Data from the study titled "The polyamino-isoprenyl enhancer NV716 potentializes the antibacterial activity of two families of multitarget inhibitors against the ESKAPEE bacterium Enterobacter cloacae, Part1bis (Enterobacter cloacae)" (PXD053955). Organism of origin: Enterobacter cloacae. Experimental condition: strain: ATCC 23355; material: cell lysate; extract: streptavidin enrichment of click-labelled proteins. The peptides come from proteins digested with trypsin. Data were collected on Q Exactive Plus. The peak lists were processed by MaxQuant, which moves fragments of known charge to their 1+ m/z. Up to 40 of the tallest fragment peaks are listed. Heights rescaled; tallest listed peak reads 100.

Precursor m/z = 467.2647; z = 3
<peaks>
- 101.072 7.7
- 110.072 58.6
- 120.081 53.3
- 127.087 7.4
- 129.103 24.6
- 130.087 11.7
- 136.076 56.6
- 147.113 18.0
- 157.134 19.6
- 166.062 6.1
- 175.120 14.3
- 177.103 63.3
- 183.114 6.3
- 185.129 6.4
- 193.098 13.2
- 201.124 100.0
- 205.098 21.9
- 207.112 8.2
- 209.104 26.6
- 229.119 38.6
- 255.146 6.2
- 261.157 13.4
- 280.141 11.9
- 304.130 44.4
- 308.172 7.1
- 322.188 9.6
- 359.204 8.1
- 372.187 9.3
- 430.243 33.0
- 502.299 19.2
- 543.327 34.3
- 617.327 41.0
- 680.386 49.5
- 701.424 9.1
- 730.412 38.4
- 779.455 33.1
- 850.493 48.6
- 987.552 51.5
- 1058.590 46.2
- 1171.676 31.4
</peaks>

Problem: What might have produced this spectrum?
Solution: DLLAHAVHLASPR
Confidence: 99%

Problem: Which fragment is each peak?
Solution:
110.072	imm H
157.134	internal LA-CO
175.120	y1
185.129	internal LA
201.124	a2
207.112	y4-NH3++
209.104	internal AH
229.119	b2
255.146	y2-NH3
280.141	internal AHA
308.172	internal HAV
322.188	internal LAH
359.204	y3
430.243	y4
543.327	y5
680.386	y6
779.455	y7
850.493	y8
987.552	y9
1058.590	y10
1171.676	y11